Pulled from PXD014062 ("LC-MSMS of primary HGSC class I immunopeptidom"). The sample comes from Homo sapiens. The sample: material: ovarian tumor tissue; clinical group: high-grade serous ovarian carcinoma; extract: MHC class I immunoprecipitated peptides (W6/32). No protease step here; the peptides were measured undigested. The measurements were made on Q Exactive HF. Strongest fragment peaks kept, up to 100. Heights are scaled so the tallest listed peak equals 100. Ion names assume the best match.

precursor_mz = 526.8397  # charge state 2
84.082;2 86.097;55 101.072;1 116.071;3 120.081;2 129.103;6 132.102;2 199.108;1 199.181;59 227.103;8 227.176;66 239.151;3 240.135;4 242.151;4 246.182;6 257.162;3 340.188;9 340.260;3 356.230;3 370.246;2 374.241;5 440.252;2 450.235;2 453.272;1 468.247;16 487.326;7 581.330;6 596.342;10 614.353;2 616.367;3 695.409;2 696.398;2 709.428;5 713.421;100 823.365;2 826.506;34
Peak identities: immonium K-NH3 = 84.08, immonium L/I = 86.10, immonium Q = 101.07, int(PE-CO) = 199.11, a(2)+ = 199.18, int(PE) = 227.10, b(2)+ = 227.18, int(IQ) = 242.15, y(2)+ = 246.18, int(QK) = 257.16, int(IPE) = 340.19, b(3)+ = 340.26, y(3)-H2O+ = 356.23, int(IQK) = 370.25, y(3)+ = 374.24, int(IIPE) = 453.27, int(PEIQ) = 468.25, y(4)+ = 487.33, int(PEIQK) = 596.34, y(5)+ = 616.37, y(6)-H2O+ = 695.41, y(6)-NH3+ = 696.40, y(6)+ = 713.42, y(7)+ = 826.51
Plausible peptides:
* IIIPEIQKV - 99%
PTMs: none | Explained intensity: 92% | Bonds covered: 6 of 8 | Stretches of unproven order: K8-V9